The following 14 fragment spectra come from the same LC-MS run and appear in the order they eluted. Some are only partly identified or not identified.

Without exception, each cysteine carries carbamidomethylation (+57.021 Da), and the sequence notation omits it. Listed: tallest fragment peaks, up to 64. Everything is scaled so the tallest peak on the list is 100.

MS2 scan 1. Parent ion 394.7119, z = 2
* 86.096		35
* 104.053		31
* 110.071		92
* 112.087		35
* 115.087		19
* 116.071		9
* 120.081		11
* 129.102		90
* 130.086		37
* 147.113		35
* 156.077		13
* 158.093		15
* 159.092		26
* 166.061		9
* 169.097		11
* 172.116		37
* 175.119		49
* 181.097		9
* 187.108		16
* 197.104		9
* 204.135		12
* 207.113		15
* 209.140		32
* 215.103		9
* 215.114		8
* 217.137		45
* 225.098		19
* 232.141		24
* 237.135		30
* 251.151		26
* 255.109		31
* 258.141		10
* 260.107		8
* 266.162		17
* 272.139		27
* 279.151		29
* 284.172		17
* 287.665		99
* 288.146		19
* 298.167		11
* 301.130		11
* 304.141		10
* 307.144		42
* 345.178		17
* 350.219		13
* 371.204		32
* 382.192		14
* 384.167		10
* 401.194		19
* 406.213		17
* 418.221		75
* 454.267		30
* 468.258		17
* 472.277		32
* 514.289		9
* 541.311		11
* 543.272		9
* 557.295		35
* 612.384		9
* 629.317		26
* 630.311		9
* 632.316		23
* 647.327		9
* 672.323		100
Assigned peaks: no ion series assigned
Peptide candidates: none found

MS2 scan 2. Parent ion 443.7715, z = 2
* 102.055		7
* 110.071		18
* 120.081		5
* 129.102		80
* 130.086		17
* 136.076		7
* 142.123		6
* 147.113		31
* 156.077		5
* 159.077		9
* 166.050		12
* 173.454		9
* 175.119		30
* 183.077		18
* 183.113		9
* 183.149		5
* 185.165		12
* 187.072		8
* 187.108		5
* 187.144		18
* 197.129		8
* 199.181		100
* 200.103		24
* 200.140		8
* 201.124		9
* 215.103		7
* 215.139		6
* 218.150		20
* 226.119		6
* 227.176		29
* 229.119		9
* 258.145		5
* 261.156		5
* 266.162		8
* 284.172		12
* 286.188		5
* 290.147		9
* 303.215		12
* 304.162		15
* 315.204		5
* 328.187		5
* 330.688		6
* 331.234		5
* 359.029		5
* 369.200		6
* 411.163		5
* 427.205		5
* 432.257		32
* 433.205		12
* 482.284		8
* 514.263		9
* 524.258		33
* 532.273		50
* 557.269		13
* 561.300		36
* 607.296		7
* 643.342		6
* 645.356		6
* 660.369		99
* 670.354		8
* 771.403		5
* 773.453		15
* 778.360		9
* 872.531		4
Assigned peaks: immonium E (102.055), y(1)-H2O+ (129.102), y(1)-NH3+ (130.086), y(1)+ (147.113), a(2)+ (199.181), b(2)+ (227.176), y(2)-NH3+ (286.188), y(2)+ (303.215), y(5)++ (330.688), y(3)+ (432.257), internal VEER (514.263), y(4)+ (561.300), y(5)-NH3+ (643.342), y(5)+ (660.369), y(6)+ (773.453)
Peptide candidates:
1. LIVEERK [very strong]
Order not shown by the fragments: none

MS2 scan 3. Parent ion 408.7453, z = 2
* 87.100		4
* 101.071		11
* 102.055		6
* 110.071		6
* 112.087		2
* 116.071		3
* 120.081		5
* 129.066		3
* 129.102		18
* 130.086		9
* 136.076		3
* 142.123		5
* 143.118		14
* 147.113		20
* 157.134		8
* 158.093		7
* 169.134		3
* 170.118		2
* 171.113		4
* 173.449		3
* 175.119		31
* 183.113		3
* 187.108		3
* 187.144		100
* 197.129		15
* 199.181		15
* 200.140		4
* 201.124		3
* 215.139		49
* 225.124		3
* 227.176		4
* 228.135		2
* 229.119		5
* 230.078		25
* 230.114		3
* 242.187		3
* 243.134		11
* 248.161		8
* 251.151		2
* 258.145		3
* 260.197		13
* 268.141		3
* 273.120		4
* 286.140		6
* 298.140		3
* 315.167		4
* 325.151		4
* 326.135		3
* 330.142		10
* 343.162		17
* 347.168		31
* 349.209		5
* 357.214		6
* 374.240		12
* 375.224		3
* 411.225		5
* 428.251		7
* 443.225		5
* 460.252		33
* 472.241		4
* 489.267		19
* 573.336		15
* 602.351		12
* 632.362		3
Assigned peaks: y(1)-H2O+ (129.102), y(1)-NH3+ (130.086), y(1)+ (147.113), a(2)+ (187.144), b(2)-H2O+ (197.129), b(2)+ (215.139), y(2)-H2O+ (242.187), y(2)+ (260.197), internal IDN (343.162), y(3)-NH3+ (357.214), y(3)+ (374.240), y(4)-NH3+ (472.241), y(4)+ (489.267), y(5)+ (602.351)
Peptide candidates:
1. TIIDNLK [strong]
Order not shown by the fragments: T1-I2

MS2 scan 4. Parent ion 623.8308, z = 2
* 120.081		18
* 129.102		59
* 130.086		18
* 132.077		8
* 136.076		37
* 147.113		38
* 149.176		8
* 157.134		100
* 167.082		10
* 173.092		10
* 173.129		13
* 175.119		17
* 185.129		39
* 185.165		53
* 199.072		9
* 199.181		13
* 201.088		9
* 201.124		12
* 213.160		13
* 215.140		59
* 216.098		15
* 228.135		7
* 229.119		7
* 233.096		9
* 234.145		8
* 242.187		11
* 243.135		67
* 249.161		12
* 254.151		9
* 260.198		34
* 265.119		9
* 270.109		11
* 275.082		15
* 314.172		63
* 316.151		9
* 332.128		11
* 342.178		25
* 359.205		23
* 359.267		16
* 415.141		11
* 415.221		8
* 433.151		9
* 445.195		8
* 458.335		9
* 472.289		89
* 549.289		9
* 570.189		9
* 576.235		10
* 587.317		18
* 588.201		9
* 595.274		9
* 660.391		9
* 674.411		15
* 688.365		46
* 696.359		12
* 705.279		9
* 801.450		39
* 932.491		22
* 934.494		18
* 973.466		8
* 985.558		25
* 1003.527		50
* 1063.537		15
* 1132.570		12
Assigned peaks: no ion series assigned
Peptide candidates: unidentified

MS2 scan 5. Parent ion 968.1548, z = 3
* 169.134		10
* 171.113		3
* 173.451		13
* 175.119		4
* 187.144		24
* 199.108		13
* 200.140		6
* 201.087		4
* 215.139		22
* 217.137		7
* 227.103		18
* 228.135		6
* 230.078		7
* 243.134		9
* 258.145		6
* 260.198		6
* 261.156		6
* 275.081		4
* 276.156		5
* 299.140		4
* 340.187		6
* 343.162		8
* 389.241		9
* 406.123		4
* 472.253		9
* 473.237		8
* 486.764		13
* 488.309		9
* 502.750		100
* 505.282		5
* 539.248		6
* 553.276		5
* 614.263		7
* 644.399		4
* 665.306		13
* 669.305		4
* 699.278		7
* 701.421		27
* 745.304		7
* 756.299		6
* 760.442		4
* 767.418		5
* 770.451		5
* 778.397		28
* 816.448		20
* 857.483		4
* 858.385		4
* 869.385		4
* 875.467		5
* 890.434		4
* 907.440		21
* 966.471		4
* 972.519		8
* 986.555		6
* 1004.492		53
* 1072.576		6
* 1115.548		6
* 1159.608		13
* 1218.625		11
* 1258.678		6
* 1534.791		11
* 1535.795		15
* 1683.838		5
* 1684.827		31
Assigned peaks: no ion series assigned
Peptide candidates: no reliable match

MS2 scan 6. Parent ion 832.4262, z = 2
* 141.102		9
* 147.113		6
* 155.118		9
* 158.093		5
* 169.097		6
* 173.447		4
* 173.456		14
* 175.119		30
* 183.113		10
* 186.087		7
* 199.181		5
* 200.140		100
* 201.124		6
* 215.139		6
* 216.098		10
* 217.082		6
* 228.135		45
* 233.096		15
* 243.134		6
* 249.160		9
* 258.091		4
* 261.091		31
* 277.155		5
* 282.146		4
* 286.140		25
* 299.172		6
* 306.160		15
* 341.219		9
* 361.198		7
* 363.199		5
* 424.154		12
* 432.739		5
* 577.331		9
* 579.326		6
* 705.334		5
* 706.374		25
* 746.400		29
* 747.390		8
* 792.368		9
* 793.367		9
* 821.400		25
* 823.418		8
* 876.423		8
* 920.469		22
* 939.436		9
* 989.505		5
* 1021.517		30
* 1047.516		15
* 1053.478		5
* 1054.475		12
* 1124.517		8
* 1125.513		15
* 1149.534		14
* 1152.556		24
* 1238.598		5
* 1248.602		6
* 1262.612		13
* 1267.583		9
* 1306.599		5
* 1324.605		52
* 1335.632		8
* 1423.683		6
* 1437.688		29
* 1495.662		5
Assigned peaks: y(1)-NH3+ (158.093), y(1)+ (175.119), b(3)+ (286.140), y(7)++ (432.739), y(5)+ (579.326), y(13)++ (746.400), prec-H2O++ (823.418), y(9)-NH3+ (1047.516), y(11)-NH3+ (1262.612)
Peptide candidates:
1. GDIVSQAEREVFASR [strong]
Order not shown by the fragments: G1-D2, V4-E8, R9-E10, V11-S14
Further peaks fit a co-eluting peptide: MEYLANFSGEVNMR, charge 2, m/z 830.88; its peaks: b(2)+ (261.091), y(2)+ (306.160), b(3)+ (424.154), y(6)+ (705.334), y(7)+ (792.368), y(8)+ (939.436), y(9)+ (1053.478), y(10)+ (1124.517)

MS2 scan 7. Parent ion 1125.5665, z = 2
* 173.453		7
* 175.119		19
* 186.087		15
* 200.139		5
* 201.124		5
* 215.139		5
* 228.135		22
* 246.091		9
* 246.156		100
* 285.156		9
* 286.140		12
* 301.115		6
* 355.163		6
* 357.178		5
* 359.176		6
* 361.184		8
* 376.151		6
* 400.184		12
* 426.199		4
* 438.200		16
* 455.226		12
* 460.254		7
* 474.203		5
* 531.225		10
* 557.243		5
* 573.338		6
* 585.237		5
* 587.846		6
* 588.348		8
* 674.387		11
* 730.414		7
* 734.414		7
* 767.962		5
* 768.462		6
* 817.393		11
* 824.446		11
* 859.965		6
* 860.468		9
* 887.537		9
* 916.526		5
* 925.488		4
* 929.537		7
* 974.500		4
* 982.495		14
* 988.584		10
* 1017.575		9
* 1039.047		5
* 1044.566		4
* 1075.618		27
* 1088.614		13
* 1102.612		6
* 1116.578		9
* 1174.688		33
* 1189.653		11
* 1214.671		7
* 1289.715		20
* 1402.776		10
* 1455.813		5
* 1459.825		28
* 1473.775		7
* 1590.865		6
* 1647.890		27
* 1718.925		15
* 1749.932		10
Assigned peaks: no ion series assigned
Peptide candidates: none found

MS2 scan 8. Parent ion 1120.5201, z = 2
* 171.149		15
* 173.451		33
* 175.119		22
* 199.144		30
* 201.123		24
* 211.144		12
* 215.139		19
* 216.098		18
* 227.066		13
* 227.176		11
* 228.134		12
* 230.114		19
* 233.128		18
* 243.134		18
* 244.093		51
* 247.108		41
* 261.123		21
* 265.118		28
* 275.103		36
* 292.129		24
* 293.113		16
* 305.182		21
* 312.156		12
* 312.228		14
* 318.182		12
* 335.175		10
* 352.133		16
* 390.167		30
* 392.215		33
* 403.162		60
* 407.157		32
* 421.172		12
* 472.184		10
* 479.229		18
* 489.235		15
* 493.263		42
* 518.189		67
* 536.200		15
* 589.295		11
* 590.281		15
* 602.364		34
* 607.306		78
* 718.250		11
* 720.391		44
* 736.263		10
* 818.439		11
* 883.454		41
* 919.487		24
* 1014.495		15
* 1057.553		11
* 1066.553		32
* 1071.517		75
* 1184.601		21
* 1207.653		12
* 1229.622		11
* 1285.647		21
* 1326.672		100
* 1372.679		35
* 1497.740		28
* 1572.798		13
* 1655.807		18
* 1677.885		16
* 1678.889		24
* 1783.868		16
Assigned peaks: no ion series assigned
Peptide candidates: unidentified
Some peaks fit a peptide that may have been co-isolated: EYQDMSLSTIGMYINTSGTK, charge 2, m/z 1120.02; its peaks: b(2)+ (293.113), y(3)+ (305.182), y(4)+ (392.215), b(3)+ (421.172), y(5)+ (493.263), b(4)+ (536.200), y(6)+ (607.306), y(7)+ (720.391), y(8)+ (883.454), y(9)+ (1014.495), y(10)+ (1071.517), y(11)+ (1184.601), y(12)+ (1285.647), y(13)+ (1372.679), y(15)+ (1572.798)

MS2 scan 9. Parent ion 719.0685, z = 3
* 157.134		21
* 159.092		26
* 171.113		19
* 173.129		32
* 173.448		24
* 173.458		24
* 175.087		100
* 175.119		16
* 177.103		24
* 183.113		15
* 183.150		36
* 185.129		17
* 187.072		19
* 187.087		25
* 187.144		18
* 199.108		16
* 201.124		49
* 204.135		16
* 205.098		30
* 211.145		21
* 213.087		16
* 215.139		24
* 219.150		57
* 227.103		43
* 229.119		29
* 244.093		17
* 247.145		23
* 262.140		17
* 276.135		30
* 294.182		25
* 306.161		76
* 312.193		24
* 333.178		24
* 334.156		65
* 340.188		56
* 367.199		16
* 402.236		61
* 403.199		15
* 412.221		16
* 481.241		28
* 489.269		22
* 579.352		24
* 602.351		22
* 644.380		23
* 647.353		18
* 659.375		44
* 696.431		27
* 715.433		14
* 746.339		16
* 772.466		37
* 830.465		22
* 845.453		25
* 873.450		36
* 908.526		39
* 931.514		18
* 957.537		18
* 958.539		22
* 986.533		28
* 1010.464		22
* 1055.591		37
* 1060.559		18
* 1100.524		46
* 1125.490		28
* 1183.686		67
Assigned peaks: no ion series assigned
Peptide candidates: no peptide assigned

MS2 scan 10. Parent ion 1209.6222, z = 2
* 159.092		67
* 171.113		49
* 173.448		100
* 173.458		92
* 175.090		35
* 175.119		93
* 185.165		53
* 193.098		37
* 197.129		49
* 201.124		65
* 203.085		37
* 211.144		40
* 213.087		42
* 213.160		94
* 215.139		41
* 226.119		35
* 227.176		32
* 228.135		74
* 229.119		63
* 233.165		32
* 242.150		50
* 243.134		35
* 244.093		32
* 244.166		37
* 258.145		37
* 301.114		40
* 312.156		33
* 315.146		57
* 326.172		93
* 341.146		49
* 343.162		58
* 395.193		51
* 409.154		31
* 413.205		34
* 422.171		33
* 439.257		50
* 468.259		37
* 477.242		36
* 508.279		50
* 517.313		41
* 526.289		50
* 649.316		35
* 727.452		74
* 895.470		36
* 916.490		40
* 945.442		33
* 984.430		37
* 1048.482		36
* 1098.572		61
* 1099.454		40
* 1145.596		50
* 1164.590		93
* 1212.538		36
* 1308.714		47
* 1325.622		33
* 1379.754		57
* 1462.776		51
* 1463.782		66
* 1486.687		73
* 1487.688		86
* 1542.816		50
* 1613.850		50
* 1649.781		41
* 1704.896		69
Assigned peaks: y(1)+ (175.119), y(11)+ (1308.714), y(12)+ (1379.754), y(13)+ (1542.816), y(14)+ (1613.850)
Peptide candidates:
1. KYGDNNLAYATSLLNLTEVYR [strong]
Order not shown by the fragments: K1-L7, T11-Y20

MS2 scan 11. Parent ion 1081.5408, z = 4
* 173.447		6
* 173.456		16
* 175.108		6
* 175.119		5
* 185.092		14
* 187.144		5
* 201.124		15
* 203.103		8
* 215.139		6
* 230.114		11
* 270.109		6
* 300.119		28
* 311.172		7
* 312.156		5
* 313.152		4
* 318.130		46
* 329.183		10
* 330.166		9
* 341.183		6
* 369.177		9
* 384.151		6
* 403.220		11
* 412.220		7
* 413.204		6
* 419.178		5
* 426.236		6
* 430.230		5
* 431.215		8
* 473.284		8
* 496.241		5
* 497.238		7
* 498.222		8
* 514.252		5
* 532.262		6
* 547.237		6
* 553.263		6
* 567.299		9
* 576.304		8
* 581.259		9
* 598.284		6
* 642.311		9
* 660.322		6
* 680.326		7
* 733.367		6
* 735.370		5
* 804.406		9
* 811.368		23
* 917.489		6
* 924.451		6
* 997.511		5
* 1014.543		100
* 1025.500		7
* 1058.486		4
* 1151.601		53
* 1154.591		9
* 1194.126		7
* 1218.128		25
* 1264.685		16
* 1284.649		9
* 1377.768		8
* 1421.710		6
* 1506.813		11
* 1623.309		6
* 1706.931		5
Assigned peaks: no ion series assigned
Peptide candidates: no confident match

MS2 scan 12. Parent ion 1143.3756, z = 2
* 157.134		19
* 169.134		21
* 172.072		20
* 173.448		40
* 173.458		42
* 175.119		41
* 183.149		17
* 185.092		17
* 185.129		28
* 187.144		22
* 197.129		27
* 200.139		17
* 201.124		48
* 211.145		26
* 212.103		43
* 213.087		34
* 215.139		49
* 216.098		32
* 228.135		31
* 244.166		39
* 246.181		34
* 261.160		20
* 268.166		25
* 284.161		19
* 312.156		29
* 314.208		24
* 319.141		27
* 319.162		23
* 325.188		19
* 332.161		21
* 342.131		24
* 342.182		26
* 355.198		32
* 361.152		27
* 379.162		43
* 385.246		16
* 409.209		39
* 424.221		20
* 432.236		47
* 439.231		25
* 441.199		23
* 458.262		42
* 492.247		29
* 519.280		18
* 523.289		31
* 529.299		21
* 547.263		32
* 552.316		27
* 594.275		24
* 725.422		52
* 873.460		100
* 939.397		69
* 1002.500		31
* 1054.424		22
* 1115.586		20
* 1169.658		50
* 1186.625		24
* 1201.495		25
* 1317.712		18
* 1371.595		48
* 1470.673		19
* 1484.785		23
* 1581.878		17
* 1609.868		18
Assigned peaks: no ion series assigned
Peptide candidates: no peptide assigned

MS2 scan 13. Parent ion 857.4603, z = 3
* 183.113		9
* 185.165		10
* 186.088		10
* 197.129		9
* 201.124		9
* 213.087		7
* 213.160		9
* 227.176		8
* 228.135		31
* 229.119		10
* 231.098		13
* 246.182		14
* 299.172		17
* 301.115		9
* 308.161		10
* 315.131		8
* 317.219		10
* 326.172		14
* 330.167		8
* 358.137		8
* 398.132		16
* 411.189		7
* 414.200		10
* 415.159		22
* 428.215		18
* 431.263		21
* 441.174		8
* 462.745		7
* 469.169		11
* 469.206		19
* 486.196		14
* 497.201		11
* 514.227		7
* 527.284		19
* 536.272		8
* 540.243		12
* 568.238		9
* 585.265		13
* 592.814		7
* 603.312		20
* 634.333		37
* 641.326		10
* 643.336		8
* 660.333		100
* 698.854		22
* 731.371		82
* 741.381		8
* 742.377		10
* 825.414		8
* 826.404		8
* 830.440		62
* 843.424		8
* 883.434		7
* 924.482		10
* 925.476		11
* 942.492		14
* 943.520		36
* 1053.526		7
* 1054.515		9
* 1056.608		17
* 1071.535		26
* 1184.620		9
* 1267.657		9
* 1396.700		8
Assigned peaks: no ion series assigned
Peptide candidates: unknown
Some peaks fit a peptide that may have been co-isolated: LNAEVNTTVELTEVLLVAGGDNAVK, charge 3, m/z 857.13; its peaks: b(2)+ (228.135), y(2)+ (246.182), b(3)+ (299.172), y(3)+ (317.219), b(4)+ (428.215), y(4)+ (431.263), b(5)+ (527.284), y(6)+ (603.312), b(6)+ (641.326), y(7)+ (660.333), y(8)+ (731.371), b(7)+ (742.377), y(9)+ (830.440), b(8)+ (843.424), b(9)+ (942.492), y(10)+ (943.520), y(11)+ (1056.608), b(10)+ (1071.535), b(11)+ (1184.620)

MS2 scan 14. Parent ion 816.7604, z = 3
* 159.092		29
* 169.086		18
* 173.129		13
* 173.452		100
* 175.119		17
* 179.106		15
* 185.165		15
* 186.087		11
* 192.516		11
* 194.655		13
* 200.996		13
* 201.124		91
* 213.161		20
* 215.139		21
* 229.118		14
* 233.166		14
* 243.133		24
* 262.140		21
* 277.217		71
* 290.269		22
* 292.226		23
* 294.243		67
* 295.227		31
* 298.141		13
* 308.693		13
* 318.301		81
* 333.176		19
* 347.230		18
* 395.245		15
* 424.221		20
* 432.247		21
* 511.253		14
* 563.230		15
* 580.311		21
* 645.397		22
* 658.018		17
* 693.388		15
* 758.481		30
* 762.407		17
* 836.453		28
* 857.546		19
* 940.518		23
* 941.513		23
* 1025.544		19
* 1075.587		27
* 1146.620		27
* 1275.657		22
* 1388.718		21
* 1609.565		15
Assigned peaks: no ion series assigned
Peptide candidates: unknown

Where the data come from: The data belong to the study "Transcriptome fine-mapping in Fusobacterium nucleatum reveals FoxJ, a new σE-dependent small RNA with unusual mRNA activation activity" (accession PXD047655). The sample under study is from Fusobacterium nucleatum subsp. nucleatum ATCC 23726. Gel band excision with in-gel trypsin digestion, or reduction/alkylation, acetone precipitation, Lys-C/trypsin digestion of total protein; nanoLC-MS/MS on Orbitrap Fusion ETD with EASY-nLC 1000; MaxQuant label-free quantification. Sample details: strain: ATCC 23726; material: cells; genome: NZ_CP028109.1. Proteins were proteolysed with trypsin. Instrument: Orbitrap Fusion (fragmentation by HCD).